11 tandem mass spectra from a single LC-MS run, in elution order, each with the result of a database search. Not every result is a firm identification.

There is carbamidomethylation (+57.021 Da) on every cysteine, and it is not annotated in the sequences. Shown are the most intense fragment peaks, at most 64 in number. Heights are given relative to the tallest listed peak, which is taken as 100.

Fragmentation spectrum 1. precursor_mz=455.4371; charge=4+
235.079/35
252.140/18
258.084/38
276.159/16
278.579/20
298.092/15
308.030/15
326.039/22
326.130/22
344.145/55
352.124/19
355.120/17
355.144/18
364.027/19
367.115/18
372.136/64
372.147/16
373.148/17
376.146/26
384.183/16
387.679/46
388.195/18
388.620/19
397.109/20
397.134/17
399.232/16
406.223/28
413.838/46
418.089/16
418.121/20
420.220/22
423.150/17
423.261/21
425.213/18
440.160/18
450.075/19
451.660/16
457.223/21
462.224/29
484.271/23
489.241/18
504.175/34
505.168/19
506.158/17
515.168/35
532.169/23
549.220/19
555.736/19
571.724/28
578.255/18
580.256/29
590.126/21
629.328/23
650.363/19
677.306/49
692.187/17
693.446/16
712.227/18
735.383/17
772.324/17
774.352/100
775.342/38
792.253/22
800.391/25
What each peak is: 235.08: b2; 344.15: a3; 372.14: b3; 387.68: y6++; 413.84: b10+++; 420.22: y3; 515.17: int PPCC; 532.17: b4; 571.72: b9++; 580.26: y4; 677.31: y5; 692.19: b5; 774.35: y6
Plausible peptides:
#1 HN(-nh3)HCCQPKPPCCIK	40%

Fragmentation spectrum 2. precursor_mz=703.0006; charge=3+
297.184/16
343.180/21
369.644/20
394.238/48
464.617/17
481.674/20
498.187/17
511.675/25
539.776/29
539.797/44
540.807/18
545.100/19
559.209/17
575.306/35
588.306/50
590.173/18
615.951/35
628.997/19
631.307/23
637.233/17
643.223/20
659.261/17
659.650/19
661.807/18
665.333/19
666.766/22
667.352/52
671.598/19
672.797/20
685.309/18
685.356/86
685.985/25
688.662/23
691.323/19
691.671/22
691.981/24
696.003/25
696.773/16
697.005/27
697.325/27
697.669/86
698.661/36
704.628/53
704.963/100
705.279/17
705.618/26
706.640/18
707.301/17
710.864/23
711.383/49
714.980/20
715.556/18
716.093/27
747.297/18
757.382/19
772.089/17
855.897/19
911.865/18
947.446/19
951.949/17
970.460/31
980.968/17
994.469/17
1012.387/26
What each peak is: 343.18: y6++; 394.24: int PPAK; 539.80: y10++; 559.21: b5; 575.31: y11++; 588.31: y5; 667.35: y13++; 685.36: y6; 697.01: parent-H2O+++; 697.33: parent-NH3+++; 710.86: y14++; 1012.39: b10-NH3
Plausible peptides:
#1 N(deam)TNNNQSPSAPPAKPPSTQR	30%
#2 NTNNN(deam)QSPSAPPAKPPSTQR	15%
#3 NTN(deam)NNQSPSAPPAKPPSTQR	15%
#4 NTNN(deam)NQSPSAPPAKPPSTQR	10%
Same sequence; the site is what is uncertain.

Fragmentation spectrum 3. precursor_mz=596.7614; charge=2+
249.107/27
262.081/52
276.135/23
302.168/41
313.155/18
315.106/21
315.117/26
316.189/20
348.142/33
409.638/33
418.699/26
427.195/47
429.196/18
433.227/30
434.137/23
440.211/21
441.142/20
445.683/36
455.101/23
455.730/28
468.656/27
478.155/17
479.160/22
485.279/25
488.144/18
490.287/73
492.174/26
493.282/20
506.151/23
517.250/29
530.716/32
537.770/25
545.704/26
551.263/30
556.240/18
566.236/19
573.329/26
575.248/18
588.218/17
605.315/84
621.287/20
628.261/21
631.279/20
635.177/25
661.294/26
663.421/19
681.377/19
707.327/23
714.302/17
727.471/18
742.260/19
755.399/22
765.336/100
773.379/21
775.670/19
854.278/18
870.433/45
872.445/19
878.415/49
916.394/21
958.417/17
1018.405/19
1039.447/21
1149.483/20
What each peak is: 315.12: b3; 490.29: y4; 588.22: b5; 605.32: y5; 765.34: y6; 878.42: y7
Plausible peptides:
#1 AT(-h2o)CLCDTEIK	40%

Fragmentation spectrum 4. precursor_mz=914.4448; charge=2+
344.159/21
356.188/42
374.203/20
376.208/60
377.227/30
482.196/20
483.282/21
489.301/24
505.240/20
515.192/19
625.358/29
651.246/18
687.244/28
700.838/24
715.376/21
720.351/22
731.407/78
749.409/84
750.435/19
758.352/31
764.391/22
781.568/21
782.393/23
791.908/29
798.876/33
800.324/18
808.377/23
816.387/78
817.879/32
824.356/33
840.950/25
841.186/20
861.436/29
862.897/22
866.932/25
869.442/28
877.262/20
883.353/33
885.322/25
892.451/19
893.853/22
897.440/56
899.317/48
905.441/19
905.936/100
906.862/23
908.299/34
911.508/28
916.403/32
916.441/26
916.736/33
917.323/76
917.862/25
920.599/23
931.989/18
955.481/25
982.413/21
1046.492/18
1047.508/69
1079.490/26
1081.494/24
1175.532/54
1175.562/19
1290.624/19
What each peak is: 356.19: int NQI; 374.20: int PYL; 376.21: y3; 489.30: y4; 731.41: y6-H2O; 749.41: y6; 764.39: b7-H2O; 782.39: b7; 816.39: y13++; 869.44: y7-NH3; 905.44: parent-H2O++; 905.94: parent-NH3++; 1046.49: y8; 1079.49: b9; 1175.56: y9
Plausible peptides:
#1 PVTNQIECHPYLTQK	55%

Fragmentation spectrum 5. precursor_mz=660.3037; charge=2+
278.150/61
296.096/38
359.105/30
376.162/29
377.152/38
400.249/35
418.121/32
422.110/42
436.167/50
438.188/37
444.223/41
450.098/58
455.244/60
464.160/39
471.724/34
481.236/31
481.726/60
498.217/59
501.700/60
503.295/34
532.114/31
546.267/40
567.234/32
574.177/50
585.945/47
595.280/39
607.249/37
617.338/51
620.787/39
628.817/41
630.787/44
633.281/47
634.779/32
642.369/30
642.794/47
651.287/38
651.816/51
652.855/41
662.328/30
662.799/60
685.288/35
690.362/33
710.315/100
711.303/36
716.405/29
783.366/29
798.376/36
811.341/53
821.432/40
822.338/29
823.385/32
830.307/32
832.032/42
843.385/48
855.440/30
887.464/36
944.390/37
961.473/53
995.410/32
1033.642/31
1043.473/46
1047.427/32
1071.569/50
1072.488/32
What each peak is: none
Plausible peptides: none found

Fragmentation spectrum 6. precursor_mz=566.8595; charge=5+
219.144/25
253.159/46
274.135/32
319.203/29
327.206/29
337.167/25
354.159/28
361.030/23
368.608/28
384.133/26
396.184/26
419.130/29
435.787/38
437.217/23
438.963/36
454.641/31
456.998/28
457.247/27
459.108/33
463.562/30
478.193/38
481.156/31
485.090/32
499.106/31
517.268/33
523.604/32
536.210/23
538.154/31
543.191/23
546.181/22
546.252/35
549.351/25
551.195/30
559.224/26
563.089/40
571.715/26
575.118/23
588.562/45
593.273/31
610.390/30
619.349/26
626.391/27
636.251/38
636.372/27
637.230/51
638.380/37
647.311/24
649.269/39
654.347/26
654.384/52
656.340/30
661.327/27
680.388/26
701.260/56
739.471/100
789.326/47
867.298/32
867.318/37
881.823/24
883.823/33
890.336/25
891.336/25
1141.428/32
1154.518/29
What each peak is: 549.35: b5-H2O; 626.39: a6; 636.37: b6-H2O; 654.38: b6; 701.26: y11++; 867.32: y7; 881.82: y14-NH3++; 890.34: y14++; 1141.43: y9
Plausible peptides:
#1 IRPISSIGQVQSYMEHHCNN(deam)STDR	30%
#2 IRPISSIGQVQSYMEHHCN(deam)NSTDR	25%
Same sequence; the site is what is uncertain.

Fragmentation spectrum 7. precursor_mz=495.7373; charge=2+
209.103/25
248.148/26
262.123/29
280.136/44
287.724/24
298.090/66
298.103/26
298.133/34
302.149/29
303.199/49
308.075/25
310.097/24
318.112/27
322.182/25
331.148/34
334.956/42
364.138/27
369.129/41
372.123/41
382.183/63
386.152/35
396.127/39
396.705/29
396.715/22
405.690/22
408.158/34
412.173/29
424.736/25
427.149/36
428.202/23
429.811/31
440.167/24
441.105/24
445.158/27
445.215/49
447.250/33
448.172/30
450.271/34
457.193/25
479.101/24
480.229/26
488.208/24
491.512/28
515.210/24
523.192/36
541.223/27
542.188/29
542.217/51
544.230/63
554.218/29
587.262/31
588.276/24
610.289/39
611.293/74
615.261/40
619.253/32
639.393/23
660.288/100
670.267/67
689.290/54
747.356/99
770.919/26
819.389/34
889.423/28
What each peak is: 303.20: y3; 445.22: y8++; 450.27: y4; 541.22: b5; 610.29: y5; 670.27: b6-H2O; 747.36: y6; 889.42: y8
Plausible peptides:
#1 TAAHCFVGK	95%
Bond coverage: 5 of 8
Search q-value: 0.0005
Peptide ends: one end was not made by the enzyme

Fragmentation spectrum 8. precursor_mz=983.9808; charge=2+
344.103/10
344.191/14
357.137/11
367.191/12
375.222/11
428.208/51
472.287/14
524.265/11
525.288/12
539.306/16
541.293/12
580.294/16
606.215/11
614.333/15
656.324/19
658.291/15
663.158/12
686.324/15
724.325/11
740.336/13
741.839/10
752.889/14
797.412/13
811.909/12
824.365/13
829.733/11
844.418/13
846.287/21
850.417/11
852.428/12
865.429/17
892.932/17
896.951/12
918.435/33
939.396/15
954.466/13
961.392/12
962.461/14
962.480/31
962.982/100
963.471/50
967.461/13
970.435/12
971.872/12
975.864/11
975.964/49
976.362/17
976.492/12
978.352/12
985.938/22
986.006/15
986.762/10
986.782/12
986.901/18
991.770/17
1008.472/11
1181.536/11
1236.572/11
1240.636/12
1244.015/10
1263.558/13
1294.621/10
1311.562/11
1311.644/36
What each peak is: 428.21: b4; 472.29: y4; 524.27: b5-NH3; 541.29: b5; 656.32: b6; 852.43: y7; 918.44: y16-NH3++; 963.47: y8-NH3; 970.44: b9-NH3; 1294.62: y11-NH3; 1311.64: y11
Plausible peptides:
#1 NAELIDPSFQWHGPK(carb)GK	30%
#2 NAELIDPSFQWHGPKGK(carb)	5%
Same sequence; the site is what is uncertain.

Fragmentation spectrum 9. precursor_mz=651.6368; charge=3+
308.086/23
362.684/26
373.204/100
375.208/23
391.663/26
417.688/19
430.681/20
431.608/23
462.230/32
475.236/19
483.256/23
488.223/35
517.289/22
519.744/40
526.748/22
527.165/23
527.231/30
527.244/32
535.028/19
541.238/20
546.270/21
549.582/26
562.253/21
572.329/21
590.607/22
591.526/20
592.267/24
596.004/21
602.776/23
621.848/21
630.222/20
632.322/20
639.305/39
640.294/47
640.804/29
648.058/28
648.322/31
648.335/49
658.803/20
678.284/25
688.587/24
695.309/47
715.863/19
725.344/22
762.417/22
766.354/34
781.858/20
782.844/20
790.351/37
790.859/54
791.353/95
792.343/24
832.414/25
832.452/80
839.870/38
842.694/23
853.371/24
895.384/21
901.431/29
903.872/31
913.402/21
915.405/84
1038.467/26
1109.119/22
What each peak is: none
Plausible peptides: none found

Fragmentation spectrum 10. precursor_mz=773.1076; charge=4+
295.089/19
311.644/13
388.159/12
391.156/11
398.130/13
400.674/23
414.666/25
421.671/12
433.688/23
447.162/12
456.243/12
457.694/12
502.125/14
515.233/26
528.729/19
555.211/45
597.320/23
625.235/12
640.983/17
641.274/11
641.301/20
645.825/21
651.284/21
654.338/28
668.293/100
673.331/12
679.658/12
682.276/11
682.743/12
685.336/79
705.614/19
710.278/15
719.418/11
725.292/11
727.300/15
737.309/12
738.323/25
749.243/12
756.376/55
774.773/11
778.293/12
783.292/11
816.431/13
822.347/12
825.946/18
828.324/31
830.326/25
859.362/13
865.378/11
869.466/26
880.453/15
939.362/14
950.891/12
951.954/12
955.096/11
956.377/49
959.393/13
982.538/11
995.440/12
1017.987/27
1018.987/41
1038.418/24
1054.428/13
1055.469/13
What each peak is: 388.16: int NLC; 414.67: b7++; 515.23: y4; 555.21: b5; 597.32: y11++; 645.83: y12++; 668.29: b6; 685.34: y6; 756.38: y7; 778.29: b13-H2O++; 816.43: y15++; 828.32: b7; 869.47: y8; 880.45: y16++; 939.36: b8-NH3; 951.95: y17-NH3++; 956.38: b8; 982.54: y9; 1017.99: y18++; 1038.42: b9-NH3; 1054.43: b18++
Plausible peptides:
#1 SHSENLCQVDCQDLLN(-nh3)PNLLAGIHCAK	55%
#2 SHSENLCQVDCQ(-nh3)DLLNPNLLAGIHCAK	10%
Same sequence; the site is what is uncertain.

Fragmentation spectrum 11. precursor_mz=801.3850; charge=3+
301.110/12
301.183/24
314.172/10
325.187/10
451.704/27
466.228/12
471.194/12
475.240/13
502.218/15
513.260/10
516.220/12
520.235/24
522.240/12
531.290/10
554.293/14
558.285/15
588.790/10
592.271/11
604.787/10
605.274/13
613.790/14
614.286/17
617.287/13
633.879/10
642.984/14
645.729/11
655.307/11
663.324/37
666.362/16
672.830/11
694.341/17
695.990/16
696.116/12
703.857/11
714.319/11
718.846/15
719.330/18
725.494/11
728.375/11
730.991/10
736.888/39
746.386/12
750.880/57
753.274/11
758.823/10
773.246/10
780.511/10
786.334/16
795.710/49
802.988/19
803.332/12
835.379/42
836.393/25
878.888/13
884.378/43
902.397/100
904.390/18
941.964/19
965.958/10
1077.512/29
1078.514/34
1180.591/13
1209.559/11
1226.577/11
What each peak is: 301.18: y3; 325.19: int QT(-h2o)L; 451.70: y8++; 466.23: b8-NH3++; 502.22: b4-H2O; 520.24: b4; 558.29: int PFALE; 588.79: b10++; 604.79: y11-H2O++; 605.27: y11-NH3++; 613.79: y11++; 614.29: y11++ M+1; 617.29: b5; 663.32: y12++; 694.34: b12++; 718.85: y13-H2O++; 719.33: y13-NH3++; 750.88: b13++; 795.71: parent-NH3+++; 835.38: b7; 884.38: y8-H2O; 902.40: y8; 941.96: y17++; 1077.51: b9; 1078.51: b9 M+1; 1209.56: y11-NH3; 1226.58: y11
Plausible peptides:
#1 KDEFPFALEVQT(-h2o)LPQTCDGPK	40%

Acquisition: Digest: trypsin. The instrument used was timsTOF Pro.